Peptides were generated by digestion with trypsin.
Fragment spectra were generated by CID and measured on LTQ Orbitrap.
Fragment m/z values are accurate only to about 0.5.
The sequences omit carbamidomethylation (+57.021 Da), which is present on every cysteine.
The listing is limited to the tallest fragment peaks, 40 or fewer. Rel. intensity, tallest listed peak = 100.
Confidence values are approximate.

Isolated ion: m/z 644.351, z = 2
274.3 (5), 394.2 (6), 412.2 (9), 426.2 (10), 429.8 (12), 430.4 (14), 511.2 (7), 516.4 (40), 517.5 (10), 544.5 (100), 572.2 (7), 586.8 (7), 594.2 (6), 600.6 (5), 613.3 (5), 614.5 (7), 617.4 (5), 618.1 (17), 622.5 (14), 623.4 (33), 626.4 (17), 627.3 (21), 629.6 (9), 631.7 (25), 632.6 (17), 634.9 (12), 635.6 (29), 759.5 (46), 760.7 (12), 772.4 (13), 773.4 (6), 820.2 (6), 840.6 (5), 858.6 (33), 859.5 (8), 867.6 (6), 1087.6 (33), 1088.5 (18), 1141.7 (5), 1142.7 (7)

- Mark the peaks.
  {"516.4": "y4", "759.5": "y7", "858.6": "y8", "429.8": "y8^2", "1087.6": "y11", "544.5": "y11^2", "772.4": "b9", "1141.7": "b12", "614.5": "y5-17", "840.6": "y8-18", "412.2": "b5-18", "511.2": "b6-18", "867.6": "b10-18", "635.6": "parent-18^2", "517.5": "y4+i", "760.7": "y7+i", "773.4": "b9+i", "859.5": "y8+i", "1088.5": "y11+i"}

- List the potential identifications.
  TVGGDVGADLKQK (confidence 99%)